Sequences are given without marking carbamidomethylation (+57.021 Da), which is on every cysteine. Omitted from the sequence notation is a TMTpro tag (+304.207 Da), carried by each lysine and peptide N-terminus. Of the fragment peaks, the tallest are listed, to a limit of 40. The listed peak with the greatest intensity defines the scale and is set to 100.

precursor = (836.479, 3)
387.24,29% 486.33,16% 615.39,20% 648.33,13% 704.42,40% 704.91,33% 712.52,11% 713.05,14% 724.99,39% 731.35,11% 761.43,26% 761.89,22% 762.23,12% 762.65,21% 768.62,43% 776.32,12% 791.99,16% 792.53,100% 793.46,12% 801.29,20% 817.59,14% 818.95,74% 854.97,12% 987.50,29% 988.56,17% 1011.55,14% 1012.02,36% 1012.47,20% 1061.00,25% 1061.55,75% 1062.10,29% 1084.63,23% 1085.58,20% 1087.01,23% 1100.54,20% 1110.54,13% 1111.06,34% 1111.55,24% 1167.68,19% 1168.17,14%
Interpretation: AAPAPVCLPLLLDADEAVVLR
Probability: 90%
Alternative assignments: nothing close
Calculated monoisotopic mass: 2506.4154 Da | Bonds covered: 10 of 20 | Source protein: Alpha-glucosidase/glycosyl hydrolase (KY5_0699, A0A291Q2K4) | Protein positions: 528-548 | Organism: Streptomyces formicae | Measured neutral mass: 2506.415 Da | Stretches of unproven order: A1-A4, P5-L8, P9-L10, D15-A17, L20-R21
Annotation:
- 387.24: y3
- 486.33: y4
- 801.29: y7
- 987.50: y9
- 1100.54: y10
- 615.39: b4
- 1084.63: b8
- 648.33: b10 2+
- 704.42: b11 2+
- 761.43: b12 2+
- 818.95: b13 2+
- 1012.02: b17 2+
- 1061.55: b18 2+
- 1111.06: b19 2+
- 712.52: y13 2+ or b5
- 988.56: y9 iso1

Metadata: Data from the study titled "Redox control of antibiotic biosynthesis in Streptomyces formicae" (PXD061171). The sample analysed here came from Streptomyces formicae. The sample: material: whole-cell biomass; medium: SFM agar; time: 5 days growth. Proteins were digested with trypsin. Which instrument and fragmentation? Orbitrap Eclipse and CID. MS2 resolution: low (0.5 m/z tolerance).